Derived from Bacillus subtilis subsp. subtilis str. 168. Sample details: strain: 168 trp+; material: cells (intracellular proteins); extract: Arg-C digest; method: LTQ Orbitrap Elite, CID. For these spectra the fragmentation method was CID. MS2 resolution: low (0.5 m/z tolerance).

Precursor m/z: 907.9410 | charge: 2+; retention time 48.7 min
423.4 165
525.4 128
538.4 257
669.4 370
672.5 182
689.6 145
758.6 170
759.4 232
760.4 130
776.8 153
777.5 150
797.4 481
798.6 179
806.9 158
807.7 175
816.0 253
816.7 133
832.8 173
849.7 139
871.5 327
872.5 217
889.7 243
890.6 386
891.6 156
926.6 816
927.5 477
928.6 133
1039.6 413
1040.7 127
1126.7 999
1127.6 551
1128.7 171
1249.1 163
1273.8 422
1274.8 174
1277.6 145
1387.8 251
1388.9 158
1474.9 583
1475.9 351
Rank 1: AIGVSNFSIEQMDTFR
Probability correct: 0.99
Modifications: none | Formula: C79H123N21O26S | Calculated monoisotopic mass: 1813.8669 Da | Matched intensity: 78% | Cleavages seen: 11 of 15 | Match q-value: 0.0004 | Protein's organism: Bacillus subtilis | Precursor neutral mass: 1813.867 Da | Order not shown by the fragments: A1-I2, G3-V4, T14-R16
Marked peaks:
y9	1126.7
y7	926.6
y12	1474.9
y9+i	1127.6
y6	797.4
y7+i	927.5
y10	1273.8
y8	1039.6
y5	669.4
y12+i	1475.9
y4	538.4
y14^2	816.0
y11	1387.8
b9	889.7
b8-NH3	759.4
b7-NH3	672.5
y6+i	798.6
y10+i	1274.8
b8-H2O	758.6
y3	423.4
y11+i	1388.9
b8	776.8
b12	1277.6
b7	689.6
b8-NH3+i	760.4
b6-NH3	525.4
y8+i	1040.7